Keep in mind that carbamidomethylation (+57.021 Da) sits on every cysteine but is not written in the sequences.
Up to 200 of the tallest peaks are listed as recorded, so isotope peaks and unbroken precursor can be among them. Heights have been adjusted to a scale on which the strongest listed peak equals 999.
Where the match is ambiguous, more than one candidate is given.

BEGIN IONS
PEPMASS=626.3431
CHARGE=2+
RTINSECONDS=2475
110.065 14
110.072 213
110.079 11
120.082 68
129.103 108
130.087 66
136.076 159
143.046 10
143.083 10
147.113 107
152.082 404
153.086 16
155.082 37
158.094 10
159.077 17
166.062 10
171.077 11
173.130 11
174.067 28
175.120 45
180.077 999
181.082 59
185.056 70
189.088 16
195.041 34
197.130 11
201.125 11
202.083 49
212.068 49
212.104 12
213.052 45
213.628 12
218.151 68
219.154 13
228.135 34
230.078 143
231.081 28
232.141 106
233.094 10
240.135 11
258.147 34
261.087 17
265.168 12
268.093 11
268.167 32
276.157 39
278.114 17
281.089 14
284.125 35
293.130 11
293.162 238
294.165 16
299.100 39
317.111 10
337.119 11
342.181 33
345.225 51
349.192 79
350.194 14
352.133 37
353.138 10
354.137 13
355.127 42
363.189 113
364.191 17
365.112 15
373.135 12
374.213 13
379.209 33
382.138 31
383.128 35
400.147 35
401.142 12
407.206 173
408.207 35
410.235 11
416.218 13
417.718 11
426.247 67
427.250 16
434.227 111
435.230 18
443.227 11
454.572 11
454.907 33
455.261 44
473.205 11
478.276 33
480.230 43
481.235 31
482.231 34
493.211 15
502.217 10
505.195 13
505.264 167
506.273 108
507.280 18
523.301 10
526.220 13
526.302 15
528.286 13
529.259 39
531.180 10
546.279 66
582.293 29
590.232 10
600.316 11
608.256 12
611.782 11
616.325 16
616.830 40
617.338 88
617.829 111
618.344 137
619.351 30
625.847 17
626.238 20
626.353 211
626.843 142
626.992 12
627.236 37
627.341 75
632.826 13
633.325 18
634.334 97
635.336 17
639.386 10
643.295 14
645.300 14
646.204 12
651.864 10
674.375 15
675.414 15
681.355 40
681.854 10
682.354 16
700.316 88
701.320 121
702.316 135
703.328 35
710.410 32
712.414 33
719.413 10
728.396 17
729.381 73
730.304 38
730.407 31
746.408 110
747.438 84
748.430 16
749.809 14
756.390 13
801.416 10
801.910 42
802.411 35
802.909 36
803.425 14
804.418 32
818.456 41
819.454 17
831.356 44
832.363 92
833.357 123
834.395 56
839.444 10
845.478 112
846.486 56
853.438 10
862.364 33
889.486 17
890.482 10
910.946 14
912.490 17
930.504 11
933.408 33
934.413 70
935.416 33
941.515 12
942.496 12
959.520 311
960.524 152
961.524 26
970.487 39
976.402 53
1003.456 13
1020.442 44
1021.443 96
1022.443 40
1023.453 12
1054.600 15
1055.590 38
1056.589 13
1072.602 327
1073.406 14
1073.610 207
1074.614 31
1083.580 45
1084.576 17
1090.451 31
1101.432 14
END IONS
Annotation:
y1 +K 147.113
y2 +E 276.157
y3 +S 363.189
y4 +A 434.227
y5 +A 505.264
y6 +I 618.344
y7 +Q 746.408
y8 +V 845.478
y9 +N 959.520
y10 +L 1072.602
b1 +(ac)-H 180.077
b2 +L 293.162
b3 +N 407.206
b5 +VQ 634.334
b6^2 +I 374.213
b7 +A 818.456
b8 +A 889.486
y1-H2O 129.103
y1-NH3 130.087
y2-H2O 258.147
y4-H2O 416.218
y7-H2O 728.396
y7-NH3 729.381
y9-H2O 941.515
y9-NH3 942.496
y10-H2O 1054.600
b5-H2O 616.325
a1 152.082
a2 265.168
a3 379.209
p-H2O^2 617.338
p-NH3^2 617.829
int(AA) 143.083
int(AS) 159.077
int(LN) 228.135
int(NVQ) 342.181
int(LNVQ) 455.261
H immonium 110.072
a1 M+1 153.086
b1 M+1 181.082
b2 M+1 294.165
y3 M+1 364.191
b3 M+1 408.207
y4 M+1 435.230
y6 M+1 619.351
b5 M+1 635.336
b7 M+1 819.454
y8 M+1 846.486
b8 M+1 890.482
y9 M+1 960.524
y9 M+2 961.524
y10 M+1 1073.610
y10 M+2 1074.614
Ranking: {"(ac)-HLNVQIAASEK": "firm"}
Mods: acetylation on the N-terminus
Theoretical neutral mass: 1250.6619 Da
Precursor error: +7.8 ppm
From protein: Voltage-dependent L-type calcium channel subunit beta-1 (CACNB1, Q02641)
Position in protein: 366-376
Species: Homo sapiens
Neutral mass: 1250.672 Da
Residues the ladder does not order: none

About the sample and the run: Sample from Homo sapiens. The digest was prepared with trypsin. Peptide fragmentation: HCD.